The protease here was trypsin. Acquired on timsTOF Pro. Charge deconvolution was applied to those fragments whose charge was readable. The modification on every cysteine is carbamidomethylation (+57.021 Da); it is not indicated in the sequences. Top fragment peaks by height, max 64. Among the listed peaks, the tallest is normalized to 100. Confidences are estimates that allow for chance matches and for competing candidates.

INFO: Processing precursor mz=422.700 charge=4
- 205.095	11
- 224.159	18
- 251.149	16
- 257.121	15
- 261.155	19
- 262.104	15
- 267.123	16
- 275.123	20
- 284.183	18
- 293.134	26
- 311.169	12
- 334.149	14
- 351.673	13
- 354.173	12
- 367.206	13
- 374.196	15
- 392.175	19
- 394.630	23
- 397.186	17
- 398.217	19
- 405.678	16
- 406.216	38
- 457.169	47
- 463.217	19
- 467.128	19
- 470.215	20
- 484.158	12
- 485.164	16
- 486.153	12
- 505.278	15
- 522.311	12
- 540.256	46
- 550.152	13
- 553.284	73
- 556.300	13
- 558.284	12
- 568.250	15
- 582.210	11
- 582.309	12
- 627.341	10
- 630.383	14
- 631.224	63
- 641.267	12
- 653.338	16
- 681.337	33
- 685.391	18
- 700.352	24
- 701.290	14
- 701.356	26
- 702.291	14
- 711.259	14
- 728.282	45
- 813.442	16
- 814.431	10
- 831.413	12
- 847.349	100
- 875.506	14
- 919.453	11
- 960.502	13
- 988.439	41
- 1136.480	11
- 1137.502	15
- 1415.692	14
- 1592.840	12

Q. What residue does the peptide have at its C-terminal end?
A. Histidine, symbol H.

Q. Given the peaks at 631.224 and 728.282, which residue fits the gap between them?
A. The gap amounts to 97.058; the matching residue is proline (P) at residue mass 97.053.

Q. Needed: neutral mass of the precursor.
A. 1686.771 Da, where the mass equals 4 times (m/z − 1.00728).

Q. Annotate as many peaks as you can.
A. 553.284: y4 | 631.224: b5 | 728.282: b6 | 406.216: y3 | 293.134: y2 | 700.352: y5 | 275.123: y2-H2O | 398.217: internal FIH | 813.442: y6 | 505.278: internal PFLF | 568.250: b9²⁺ | 960.502: y7 | 484.158: internal CADH

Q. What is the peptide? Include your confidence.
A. FCADHPFLFFIHH
How sure: 0.99
Also possible: nothing close

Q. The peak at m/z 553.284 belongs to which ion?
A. That peak, m/z 553.284, is y4: the last 4 residues (FIHH), charge 1+.